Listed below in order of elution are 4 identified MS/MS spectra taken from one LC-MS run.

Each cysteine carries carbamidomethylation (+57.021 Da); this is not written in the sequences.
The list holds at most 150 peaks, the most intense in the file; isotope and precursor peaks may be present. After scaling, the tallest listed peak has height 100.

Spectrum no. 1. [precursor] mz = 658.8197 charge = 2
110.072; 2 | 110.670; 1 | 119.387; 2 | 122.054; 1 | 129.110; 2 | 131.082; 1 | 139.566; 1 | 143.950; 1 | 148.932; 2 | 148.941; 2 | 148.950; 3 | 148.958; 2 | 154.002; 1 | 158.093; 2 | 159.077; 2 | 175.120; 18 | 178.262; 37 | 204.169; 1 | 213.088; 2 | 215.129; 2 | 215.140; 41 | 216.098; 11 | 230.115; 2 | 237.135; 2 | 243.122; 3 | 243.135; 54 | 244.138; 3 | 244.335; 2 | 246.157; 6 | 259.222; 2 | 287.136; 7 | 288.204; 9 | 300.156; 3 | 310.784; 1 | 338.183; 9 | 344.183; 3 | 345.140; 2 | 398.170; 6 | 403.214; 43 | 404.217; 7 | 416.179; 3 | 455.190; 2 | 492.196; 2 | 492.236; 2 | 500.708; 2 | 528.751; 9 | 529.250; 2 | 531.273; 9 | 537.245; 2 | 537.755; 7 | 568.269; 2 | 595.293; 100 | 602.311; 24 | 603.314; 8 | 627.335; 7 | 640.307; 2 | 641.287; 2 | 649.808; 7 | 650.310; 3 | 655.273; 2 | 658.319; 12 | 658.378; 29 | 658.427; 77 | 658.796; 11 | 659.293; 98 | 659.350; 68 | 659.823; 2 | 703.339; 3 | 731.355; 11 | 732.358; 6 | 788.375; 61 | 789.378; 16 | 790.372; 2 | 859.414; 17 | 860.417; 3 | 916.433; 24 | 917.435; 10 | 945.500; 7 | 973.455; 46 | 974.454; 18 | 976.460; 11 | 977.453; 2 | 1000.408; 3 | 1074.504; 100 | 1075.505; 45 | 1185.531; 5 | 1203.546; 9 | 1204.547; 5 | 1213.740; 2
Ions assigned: int(TG-CO) = 131.082 | y1-NH3+ = 158.093 | int(TG) = 159.077 | y1+ = 175.120 | a2+ = 215.140 | int(TGG) = 216.098 | b2+ = 243.135 | b2+ isotope = 244.138 | int(TGGA) = 287.136 | b3+ = 344.183 | int(ETGG) = 345.140 | y3+ = 403.214 | y3+ isotope = 404.217 | y11-H2O++ = 528.751 | y11-H2O++ isotope = 529.250 | y4+ = 531.273 | y11++ = 537.755 | y5+ = 602.311 | y5+ isotope = 603.314 | precursor-H2O++ = 649.808 | precursor-H2O++ isotope = 650.310 | y6+ = 731.355 | y6+ isotope = 732.358 | y7+ = 788.375 | y7+ isotope = 789.378 | y8+ = 859.414 | y8+ isotope = 860.417 | y9+ = 916.433 | y9+ isotope = 917.435 | y10+ = 973.455 | y10+ isotope = 974.454 | y11+ = 1074.504 | y11+ isotope = 1075.505 | y12-H2O+ = 1185.531 | y12+ = 1203.546 | y12+ isotope = 1204.547
Possible peptides:
1) IETGGAGEAQPMR - secure, 99%
Share of listed intensity explained: 53%
Bond coverage: 11 of 12
From protein: Dihydrolipoamide acetyltransferase component of pyruvate dehydrogenase complex (bkdB, Q2K1B9)
Neutral mass: 1315.625 Da
Residues whose order the peaks leave open: P11-M12

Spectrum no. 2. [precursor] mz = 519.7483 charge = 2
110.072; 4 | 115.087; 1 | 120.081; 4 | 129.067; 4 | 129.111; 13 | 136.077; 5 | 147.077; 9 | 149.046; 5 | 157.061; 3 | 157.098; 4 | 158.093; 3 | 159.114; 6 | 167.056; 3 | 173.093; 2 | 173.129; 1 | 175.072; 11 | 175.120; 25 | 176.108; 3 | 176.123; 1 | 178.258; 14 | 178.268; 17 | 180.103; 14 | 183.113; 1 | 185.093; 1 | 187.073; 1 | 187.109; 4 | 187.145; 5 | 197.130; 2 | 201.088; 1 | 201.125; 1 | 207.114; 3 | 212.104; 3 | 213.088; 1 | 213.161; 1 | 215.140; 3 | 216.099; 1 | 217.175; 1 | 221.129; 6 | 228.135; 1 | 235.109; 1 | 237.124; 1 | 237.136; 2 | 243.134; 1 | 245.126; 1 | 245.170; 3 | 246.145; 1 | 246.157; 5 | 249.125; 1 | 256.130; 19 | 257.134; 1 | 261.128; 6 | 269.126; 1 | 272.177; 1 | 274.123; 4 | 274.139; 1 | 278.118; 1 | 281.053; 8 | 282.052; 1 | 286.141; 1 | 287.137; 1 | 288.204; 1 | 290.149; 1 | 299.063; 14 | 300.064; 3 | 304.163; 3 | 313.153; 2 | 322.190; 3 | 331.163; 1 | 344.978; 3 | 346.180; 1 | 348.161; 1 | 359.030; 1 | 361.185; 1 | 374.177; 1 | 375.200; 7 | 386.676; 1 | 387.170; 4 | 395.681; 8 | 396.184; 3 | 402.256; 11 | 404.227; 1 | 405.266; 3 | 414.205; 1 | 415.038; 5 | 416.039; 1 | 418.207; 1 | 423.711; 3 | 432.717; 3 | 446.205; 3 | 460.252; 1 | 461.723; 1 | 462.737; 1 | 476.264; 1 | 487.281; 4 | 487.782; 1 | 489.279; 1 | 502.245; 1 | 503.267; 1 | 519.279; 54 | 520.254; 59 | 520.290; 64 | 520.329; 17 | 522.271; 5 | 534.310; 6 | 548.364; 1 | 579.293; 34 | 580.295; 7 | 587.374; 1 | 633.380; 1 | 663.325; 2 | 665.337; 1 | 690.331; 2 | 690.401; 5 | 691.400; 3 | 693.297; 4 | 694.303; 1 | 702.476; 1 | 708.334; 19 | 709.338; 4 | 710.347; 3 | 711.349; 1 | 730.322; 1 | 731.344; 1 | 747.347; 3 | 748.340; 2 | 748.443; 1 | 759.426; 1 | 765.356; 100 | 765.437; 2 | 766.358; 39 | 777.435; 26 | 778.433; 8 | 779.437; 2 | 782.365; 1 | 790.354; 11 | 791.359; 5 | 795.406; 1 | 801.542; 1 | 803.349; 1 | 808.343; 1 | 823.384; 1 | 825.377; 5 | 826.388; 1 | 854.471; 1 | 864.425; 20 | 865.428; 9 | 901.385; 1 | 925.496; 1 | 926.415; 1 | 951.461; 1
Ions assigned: imm F = 120.081 | a2+ = 147.077 | b2-H2O+ = 157.061 | int(VG) = 157.098 | y1-NH3+ = 158.093 | int(SV-CO) = 159.114 | int(AE-CO) = 173.093 | b2+ = 175.072 | y1+ = 175.120 | y1+ isotope = 176.123 | int(GE) = 187.073 | int(SV) = 187.109 | int(AE) = 201.088 | a3+ = 246.145 | b3-H2O+ = 256.130 | b3-H2O+ isotope = 257.134 | b3+ = 274.139 | int(VGE) = 286.141 | y2-NH3+ = 287.137 | y5++ = 290.149 | y2+ = 304.163 | b4-H2O+ = 313.153 | b4+ = 331.163 | y7-H2O++ = 374.177 | y3+ = 375.200 | y8-H2O++ = 423.711 | y8++ = 432.717 | y4+ = 522.271 | y5+ = 579.293 | y5+ isotope = 580.295 | y6+ = 708.334 | y6+ isotope = 709.338 | y6+ 2nd isotope = 710.347 | y6+ 3rd isotope = 711.349 | y7-H2O+ = 747.347 | y7+ = 765.356 | y7+ isotope = 766.358 | y8+ = 864.425 | y8+ isotope = 865.428 | y9+ = 951.461
Possible peptides:
1) SSVGEGFAER - secure, 99%
Share of listed intensity explained: 40%
Bond coverage: 9 of 9
From protein: Hypothetical conserved protein (RHE_PE00001, Q2JZZ6)
Neutral mass: 1037.482 Da
Residues whose order the peaks leave open: none

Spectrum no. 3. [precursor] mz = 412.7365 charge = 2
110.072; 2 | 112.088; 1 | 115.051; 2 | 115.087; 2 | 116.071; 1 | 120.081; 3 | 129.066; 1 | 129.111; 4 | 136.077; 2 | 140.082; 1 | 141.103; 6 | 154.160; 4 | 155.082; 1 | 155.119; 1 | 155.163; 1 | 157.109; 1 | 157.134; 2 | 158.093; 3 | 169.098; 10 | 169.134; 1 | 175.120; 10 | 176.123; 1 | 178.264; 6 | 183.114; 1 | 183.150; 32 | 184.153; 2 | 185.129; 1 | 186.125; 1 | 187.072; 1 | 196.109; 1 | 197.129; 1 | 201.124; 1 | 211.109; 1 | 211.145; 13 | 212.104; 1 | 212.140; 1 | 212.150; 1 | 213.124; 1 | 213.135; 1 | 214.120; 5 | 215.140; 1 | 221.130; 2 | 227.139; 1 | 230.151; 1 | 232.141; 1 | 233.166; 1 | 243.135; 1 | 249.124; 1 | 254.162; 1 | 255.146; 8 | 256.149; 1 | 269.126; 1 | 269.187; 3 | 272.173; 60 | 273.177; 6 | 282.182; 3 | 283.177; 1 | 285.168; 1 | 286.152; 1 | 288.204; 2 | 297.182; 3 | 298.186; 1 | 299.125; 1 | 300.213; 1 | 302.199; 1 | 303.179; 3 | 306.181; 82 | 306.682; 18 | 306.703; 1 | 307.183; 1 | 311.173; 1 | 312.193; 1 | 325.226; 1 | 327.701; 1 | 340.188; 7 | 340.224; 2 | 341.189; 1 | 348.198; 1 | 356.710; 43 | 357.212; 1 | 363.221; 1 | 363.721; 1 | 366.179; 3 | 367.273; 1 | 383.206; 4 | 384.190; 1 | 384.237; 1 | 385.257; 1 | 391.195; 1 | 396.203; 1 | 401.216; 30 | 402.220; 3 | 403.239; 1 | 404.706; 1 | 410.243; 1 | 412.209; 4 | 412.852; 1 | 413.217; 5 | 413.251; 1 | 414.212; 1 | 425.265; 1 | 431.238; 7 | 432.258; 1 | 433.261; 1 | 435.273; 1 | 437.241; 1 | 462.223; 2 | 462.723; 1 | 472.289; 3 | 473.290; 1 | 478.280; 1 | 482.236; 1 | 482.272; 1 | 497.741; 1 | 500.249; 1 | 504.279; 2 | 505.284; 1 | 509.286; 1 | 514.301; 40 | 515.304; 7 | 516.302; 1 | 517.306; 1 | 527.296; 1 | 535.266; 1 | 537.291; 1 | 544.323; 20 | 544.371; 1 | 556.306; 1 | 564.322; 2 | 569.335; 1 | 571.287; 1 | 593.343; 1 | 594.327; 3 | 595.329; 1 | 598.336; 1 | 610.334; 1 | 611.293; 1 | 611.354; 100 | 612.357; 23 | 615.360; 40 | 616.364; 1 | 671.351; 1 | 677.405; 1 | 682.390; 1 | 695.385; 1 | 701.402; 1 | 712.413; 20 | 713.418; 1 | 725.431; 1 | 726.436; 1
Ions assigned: imm R-NH3 = 112.088 | b2+ = 115.051 | y1-H2O+ = 157.109 | y1-NH3+ = 158.093 | int(VP-CO) = 169.134 | y1+ = 175.120 | y1+ isotope = 176.123 | a3+ = 186.125 | b3-H2O+ = 196.109 | int(VP) = 197.129 | b3+ = 214.120 | int(IE-CO) = 215.140 | int(IE) = 243.135 | y2-H2O+ = 254.162 | y2-NH3+ = 255.146 | y2-NH3+ isotope = 256.149 | y2+ = 272.173 | y2+ isotope = 273.177 | a4+ = 283.177 | y5++ = 306.181 | y5++ isotope = 306.682 | y5++ 2nd isotope = 307.183 | b4+ = 311.173 | int(PIE) = 340.188 | int(PIE) isotope = 341.189 | y3-H2O+ = 383.206 | y3-NH3+ = 384.190 | y3+ = 401.216 | y3+ isotope = 402.220 | int(PIEP) = 437.241 | y4+ = 514.301 | y4+ isotope = 515.304 | y4+ 2nd isotope = 516.302 | y5-H2O+ = 593.343 | y5-NH3+ = 594.327 | y5-NH3+ isotope = 595.329 | y5+ = 611.354 | y5+ isotope = 612.357
Possible peptides:
1) GGVPIEPR - secure, 99%
Share of listed intensity explained: 58%
Bond coverage: 6 of 7
From protein: Valine--tRNA ligase (valS, Q2K982)
Neutral mass: 823.458 Da
Residues whose order the peaks leave open: none
Another precursor seems to contribute: LPALQQR/2 at m/z 413.25, with b2+ = 211.145 | b3+ = 282.182 | y2+ = 303.179 | y3+ = 431.238 | y4+ = 544.323 | y5+ = 615.360 | y6+ = 712.413

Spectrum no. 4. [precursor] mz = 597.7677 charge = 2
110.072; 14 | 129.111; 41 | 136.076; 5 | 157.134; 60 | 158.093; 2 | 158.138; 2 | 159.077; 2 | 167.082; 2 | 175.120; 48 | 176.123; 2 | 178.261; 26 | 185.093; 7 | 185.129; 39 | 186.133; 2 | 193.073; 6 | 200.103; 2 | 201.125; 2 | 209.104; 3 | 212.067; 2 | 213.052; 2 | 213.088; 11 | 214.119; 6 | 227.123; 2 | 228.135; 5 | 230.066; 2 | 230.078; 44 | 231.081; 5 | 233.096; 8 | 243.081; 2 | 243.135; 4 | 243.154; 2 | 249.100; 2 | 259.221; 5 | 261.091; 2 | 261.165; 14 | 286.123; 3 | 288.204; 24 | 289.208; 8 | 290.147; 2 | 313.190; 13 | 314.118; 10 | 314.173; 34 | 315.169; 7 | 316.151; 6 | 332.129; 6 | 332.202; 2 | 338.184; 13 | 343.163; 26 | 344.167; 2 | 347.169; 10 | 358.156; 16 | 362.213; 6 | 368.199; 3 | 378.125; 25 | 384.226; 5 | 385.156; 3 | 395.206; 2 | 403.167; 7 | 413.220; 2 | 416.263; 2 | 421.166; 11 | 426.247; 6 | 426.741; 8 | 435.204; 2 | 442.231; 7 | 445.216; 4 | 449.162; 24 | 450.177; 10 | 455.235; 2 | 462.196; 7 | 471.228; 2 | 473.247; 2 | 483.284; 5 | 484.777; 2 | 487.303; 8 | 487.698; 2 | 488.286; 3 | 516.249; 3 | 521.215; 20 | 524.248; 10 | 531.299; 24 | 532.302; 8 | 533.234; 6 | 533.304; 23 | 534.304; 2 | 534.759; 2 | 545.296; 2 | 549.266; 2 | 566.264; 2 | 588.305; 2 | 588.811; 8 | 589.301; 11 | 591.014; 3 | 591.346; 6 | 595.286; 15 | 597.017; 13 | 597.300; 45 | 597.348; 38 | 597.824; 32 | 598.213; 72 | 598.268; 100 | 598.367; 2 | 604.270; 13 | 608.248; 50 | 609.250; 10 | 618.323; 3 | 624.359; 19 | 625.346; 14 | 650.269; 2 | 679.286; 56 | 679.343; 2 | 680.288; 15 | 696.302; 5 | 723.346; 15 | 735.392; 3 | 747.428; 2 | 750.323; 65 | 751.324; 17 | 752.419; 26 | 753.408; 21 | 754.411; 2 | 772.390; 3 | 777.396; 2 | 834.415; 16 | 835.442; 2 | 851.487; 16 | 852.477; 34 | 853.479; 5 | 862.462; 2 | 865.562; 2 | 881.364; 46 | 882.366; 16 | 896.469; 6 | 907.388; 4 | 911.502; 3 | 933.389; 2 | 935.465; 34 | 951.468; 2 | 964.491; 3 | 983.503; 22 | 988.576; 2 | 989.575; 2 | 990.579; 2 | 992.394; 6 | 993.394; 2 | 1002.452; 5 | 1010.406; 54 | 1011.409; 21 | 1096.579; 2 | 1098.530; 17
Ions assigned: a2+ = 157.134 | y1-NH3+ = 158.093 | a2+ isotope = 158.138 | y1+ = 175.120 | y1+ isotope = 176.123 | b2+ = 185.129 | b2+ isotope = 186.133 | y2+ = 290.147 | int(EMA-H2O) = 314.118 | b3+ = 314.173 | int(EMA) = 332.129 | int(EMAA) = 403.167 | b4+ = 445.216 | y3+ = 450.177 | b5+ = 516.249 | y4+ = 521.215 | y5+ = 608.248 | y5+ isotope = 609.250 | y6+ = 679.286 | y6+ isotope = 680.288 | y7+ = 750.323 | y7+ isotope = 751.324 | y8+ = 881.364 | y8+ isotope = 882.366 | y9-H2O+ = 992.394 | y9-H2O+ isotope = 993.394 | y9+ = 1010.406 | y9+ isotope = 1011.409
Possible peptides:
1) AIEMAASACDR - secure, 99%
Share of listed intensity explained: 33%
Bond coverage: 9 of 10
From protein: Probable transcriptional regulator protein, MarR family (RHE_CH03623, Q2K458)
Neutral mass: 1193.521 Da
Residues whose order the peaks leave open: A1-I2

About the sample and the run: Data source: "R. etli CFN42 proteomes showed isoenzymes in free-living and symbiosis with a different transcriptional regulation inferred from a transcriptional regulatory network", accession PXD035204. Taxon: Rhizobium etli CFN 42. Sample conditions: strain: CFN42; material: bacteroids from root nodules; setting: symbiosis with Phaseolus vulgaris; time: 18 days post-inoculation. Digestion protease: trypsin. Fragmentation was carried out by HCD, with LTQ as the instrument.